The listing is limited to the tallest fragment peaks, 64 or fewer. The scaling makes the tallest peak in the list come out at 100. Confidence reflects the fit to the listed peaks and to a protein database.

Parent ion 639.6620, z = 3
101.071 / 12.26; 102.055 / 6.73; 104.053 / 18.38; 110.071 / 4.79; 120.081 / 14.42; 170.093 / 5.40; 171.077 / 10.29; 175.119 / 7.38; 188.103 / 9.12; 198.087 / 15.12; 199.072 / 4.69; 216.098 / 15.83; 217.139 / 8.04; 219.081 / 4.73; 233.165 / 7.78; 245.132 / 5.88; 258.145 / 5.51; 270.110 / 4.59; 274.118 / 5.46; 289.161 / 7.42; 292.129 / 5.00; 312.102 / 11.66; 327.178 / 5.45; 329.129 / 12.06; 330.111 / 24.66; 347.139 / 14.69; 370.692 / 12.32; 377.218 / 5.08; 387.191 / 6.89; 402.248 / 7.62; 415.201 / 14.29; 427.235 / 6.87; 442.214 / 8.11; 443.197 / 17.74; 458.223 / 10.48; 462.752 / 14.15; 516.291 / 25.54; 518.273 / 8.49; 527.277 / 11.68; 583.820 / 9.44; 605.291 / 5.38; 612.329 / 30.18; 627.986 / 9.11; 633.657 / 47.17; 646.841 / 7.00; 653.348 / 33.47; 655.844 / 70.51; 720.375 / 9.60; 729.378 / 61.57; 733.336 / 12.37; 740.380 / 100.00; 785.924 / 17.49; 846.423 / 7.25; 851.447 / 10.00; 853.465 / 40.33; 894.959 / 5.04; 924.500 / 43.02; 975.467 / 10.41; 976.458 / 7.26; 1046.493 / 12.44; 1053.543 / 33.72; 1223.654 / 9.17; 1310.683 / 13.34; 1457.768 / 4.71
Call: QSMLFSGLEAISHNINR
Reliability: 99%
Modified residues: none; Calculated mass: 1915.9574 Da; Mass error: +3.5 ppm; Matched intensity: 90%; Bond coverage: 16 of 16; Residues the ladder does not order: none
Labelled peaks:
101.071 / 12.26 "a1"; 102.055 / 6.73 "Imm-E"; 104.053 / 18.38 "Imm-M"; 110.071 / 4.79 "Imm-H"; 120.081 / 14.42 "Imm-F"; 170.093 / 5.40 "unknown"; 171.077 / 10.29 "unknown"; 175.119 / 7.38 "y1"; 188.103 / 9.12 "a2"; 198.087 / 15.12 "b2-H2O"; 199.072 / 4.69 "b2-NH3"; 216.098 / 15.83 "b2"; 217.139 / 8.04 "internal ML-CO"; 219.081 / 4.73 "internal SM"; 233.165 / 7.78 "unknown"; 245.132 / 5.88 "internal ML"; 258.145 / 5.51 "internal SGL"; 270.110 / 4.59 "unknown"; 274.118 / 5.46 "internal FSG-H2O"; 289.161 / 7.42 "y2"; 292.129 / 5.00 "internal FSG"; 312.102 / 11.66 "unknown"; 327.178 / 5.45 "y5 2+"; 329.129 / 12.06 "b3-H2O"; 330.111 / 24.66 "b3-NH3"; 347.139 / 14.69 "b3"; 370.692 / 12.32 "y6 2+"; 377.218 / 5.08 "unknown"; 387.191 / 6.89 "internal SGLE"; 402.248 / 7.62 "y3"; 415.201 / 14.29 "unknown"; 427.235 / 6.87 "y7 2+"; 442.214 / 8.11 "b4-H2O"; 443.197 / 17.74 "b4-NH3"; 458.223 / 10.48 "unknown"; 462.752 / 14.15 "y8 2+"; 516.291 / 25.54 "y4"; 518.273 / 8.49 "y9-H2O 2+"; 527.277 / 11.68 "y9 2+"; 583.820 / 9.44 "y10 2+"; 605.291 / 5.38 "unknown"; 612.329 / 30.18 "y11 2+"; 627.986 / 9.11 "unknown"; 633.657 / 47.17 "parent-H2O 3+"; 646.841 / 7.00 "y12-H2O 2+"; 653.348 / 33.47 "y5"; 655.844 / 70.51 "y12 2+"; 720.375 / 9.60 "y13-H2O 2+"; 729.378 / 61.57 "y13 2+"; 733.336 / 12.37 "b7-H2O"; 740.380 / 100.00 "y6"; 785.924 / 17.49 "y14 2+"; 846.423 / 7.25 "b8-H2O"; 851.447 / 10.00 "y15 2+"; 853.465 / 40.33 "y7"; 894.959 / 5.04 "y16 2+"; 924.500 / 43.02 "y8"; 975.467 / 10.41 "b9-H2O"; 976.458 / 7.26 "unknown"; 1046.493 / 12.44 "b10-H2O"; 1053.543 / 33.72 "y9"; 1223.654 / 9.17 "y11"; 1310.683 / 13.34 "y12"; 1457.768 / 4.71 "unknown"

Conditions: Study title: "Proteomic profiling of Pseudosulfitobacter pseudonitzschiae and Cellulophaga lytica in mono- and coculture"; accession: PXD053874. The study covers Cellulophaga lytica and Pseudosulfitobacter pseudonitzschiae. Experimental condition: material: cells from agar colonies; medium: RMAR agar (1.2% agar). Peptides were produced with trypsin as the protease. Instrument = Orbitrap Exploris 480; fragmentation = HCD.